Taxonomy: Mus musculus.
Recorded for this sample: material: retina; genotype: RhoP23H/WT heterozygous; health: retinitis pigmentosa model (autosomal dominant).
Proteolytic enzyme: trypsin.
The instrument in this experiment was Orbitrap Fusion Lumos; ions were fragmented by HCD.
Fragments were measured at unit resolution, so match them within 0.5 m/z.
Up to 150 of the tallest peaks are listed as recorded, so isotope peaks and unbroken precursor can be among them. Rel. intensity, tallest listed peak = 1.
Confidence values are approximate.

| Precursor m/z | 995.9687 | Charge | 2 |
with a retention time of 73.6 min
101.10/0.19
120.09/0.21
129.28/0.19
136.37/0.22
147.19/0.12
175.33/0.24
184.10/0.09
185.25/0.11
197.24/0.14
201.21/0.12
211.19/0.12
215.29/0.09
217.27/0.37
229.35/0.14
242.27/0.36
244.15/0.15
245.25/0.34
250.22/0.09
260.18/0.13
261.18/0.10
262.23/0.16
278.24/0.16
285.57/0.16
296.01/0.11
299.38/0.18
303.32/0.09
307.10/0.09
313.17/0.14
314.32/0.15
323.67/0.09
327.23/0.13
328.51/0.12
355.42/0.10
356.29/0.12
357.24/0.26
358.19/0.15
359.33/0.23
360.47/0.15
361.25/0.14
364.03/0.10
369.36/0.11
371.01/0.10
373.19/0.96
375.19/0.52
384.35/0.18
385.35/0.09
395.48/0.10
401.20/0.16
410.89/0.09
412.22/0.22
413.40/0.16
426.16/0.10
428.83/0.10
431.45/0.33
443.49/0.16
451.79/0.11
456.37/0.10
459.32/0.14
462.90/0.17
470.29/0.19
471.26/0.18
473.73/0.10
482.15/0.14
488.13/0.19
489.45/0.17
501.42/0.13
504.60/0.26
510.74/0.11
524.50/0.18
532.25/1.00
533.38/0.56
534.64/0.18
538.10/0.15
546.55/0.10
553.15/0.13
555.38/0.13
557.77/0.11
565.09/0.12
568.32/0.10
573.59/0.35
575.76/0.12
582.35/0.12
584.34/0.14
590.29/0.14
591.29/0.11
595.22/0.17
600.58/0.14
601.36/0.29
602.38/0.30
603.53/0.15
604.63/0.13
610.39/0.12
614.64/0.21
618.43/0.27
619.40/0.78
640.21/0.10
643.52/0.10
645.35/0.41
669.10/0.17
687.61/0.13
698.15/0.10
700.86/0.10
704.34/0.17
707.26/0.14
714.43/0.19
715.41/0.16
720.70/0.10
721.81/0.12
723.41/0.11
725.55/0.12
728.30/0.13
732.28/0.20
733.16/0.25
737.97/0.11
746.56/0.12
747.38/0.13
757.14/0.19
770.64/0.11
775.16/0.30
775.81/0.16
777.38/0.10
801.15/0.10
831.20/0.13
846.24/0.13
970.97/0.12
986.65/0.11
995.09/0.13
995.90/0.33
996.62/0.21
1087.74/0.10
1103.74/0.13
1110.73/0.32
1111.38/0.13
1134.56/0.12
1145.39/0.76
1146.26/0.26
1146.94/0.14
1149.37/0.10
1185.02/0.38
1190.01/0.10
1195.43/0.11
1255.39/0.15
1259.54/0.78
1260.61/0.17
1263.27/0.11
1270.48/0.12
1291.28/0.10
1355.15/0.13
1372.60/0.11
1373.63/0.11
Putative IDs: {"MLQMDINPGC(cam)WITQQR": "almost certain"}
Molecular formula: C84H135N25O25S3 | Precursor mass error: +0.3 ppm | Explained intensity: 31% | Bond coverage: 10 of 15 | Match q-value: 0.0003 | Taxon: Mus musculus | Observed mass: 1989.923 Da | Residues whose order the peaks leave open: M1-L2, M4-D5, P8-W11
Ion assignments:
| m/z | ion |
|---|---|
| 175.33 | y1 |
| 217.27 | a2 |
| 245.25 | b2 |
| 303.32 | y2 |
| 356.29 | b3-NH3 |
| 373.19 | b3 |
| 431.45 | y3 |
| 532.25 | y4 |
| 573.59 | y9++ |
| 601.36 | b5-H2O |
| 602.38 | b5-NH3 |
| 603.53 | b5-NH3 iso1 |
| 619.40 | b5 |
| 645.35 | y5 |
| 704.34 | a6 |
| 714.43 | b6-H2O |
| 732.28 | b6 |
| 846.24 | b7 |
| 1145.39 | y9 |
| 1146.26 | y9 iso1 |
| 1259.54 | y10 |
| 1260.61 | y10 iso1 |
| 1372.60 | y11 |
| 1373.63 | y11 iso1 |